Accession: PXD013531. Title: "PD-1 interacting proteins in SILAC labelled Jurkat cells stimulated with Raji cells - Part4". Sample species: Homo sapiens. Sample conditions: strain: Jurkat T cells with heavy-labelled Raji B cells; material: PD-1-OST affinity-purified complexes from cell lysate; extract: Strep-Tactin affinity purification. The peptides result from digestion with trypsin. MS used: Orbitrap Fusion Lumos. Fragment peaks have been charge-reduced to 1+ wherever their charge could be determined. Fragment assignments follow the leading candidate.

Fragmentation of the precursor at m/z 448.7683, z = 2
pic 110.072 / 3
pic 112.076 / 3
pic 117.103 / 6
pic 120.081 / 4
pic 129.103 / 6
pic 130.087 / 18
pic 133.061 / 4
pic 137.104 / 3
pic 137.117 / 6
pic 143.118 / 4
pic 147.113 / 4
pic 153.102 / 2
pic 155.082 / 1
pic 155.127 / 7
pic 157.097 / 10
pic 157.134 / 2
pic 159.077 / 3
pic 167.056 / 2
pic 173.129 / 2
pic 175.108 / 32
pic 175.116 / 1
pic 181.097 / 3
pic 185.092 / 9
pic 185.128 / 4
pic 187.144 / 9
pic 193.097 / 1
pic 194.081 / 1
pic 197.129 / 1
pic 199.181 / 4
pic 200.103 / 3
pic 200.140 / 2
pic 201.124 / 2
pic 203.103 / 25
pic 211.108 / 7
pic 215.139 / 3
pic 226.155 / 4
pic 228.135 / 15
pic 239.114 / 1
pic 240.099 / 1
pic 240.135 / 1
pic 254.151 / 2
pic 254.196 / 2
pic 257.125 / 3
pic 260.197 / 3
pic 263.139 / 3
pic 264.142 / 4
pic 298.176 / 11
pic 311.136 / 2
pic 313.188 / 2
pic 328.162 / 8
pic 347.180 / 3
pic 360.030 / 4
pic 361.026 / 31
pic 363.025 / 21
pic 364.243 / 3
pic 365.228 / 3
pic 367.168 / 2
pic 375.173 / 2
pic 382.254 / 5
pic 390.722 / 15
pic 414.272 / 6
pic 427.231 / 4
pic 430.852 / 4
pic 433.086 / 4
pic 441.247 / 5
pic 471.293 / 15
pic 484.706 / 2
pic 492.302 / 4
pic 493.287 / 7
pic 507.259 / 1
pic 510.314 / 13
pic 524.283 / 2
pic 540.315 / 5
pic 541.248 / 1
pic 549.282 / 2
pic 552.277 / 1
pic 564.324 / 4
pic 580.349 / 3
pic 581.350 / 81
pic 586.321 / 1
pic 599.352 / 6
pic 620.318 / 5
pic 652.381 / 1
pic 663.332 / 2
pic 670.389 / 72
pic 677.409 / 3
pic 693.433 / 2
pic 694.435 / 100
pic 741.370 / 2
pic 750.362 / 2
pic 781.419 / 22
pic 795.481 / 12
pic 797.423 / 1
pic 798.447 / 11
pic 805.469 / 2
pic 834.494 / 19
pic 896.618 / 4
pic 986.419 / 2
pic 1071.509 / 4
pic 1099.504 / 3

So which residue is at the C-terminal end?
K, lysine.

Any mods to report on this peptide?
Yes, the peptide carries a heavy SILAC label on K8.

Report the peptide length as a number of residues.
Residues: 8.

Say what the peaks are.
y1-H2O: 137.117
y1: 155.127
a2: 175.108
b2-H2O: 185.092
b2: 203.103
y2: 254.196
b3-H2O: 298.176
internal-IAQ: 313.188
internal-AQQ: 328.162
y3-H2O: 364.243
y3-NH3: 365.228
y3: 382.254
internal-AQQV: 427.231
internal-IAQQ: 441.247
y4-H2O: 492.302
y4-NH3: 493.287
y4: 510.314
y5-NH3: 564.324
y5: 581.350
y6-NH3: 677.409
y6: 694.435
y7: 795.481

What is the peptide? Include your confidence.
#1 TTIAQQVK(+8) [99%]

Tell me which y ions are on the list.
y1, y2, y3, y4, y5, y6 and y7.

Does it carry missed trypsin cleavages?
Count: 0.

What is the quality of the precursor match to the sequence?
m/z calculated: 448.7682. Resulting error: +0.2 ppm.

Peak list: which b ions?
b2.